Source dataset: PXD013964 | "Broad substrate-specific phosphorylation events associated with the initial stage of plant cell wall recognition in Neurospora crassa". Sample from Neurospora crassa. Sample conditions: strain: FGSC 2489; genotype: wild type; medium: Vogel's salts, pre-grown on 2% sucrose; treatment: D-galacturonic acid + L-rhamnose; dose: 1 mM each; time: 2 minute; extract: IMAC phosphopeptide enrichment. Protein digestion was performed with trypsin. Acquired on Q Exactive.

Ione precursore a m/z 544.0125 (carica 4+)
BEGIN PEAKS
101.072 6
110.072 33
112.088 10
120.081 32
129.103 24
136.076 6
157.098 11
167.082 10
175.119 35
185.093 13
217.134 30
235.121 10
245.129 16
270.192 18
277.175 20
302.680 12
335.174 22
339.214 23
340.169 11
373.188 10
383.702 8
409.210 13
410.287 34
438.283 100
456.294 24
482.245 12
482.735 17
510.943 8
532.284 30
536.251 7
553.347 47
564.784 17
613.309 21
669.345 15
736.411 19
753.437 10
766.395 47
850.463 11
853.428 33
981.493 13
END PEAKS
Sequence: RLS(ph)VPSGGNPFQSPHGSNVR - 55%; else RLSVPS(ph)GGNPFQSPHGSNVR - 45%
Too few site-determining ions to place the modification firmly.
Source protein: C2H2 transcription factor (NCU05064, Q7RXC0) | Position in protein: 362-381
Fragment ions, taking the likeliest candidate:
175.12 → y1
532.28 → y5
669.35 → y6
335.17 → y6++
766.40 → y7
383.70 → y7++
853.43 → y8
981.49 → y9
564.78 → y10++
613.31 → y11++
409.21 → y11+++
270.19 → b2
536.25 → b4
482.25 → y9-H2O++
482.74 → y9-NH3++
339.21 → b3-H3PO4
438.28 → b4-H3PO4
736.41 → b8-H3PO4
850.46 → b9-H3PO4
157.10 → int(PS-CO)
167.08 → int(PS-H2O)
185.09 → int(PS)
217.13 → int(PF-CO)
235.12 → int(PH)
245.13 → int(PF)
373.19 → int(PFQ)
101.07 → Q immonium
110.07 → H immonium
112.09 → R-NH3 immonium
120.08 → F immonium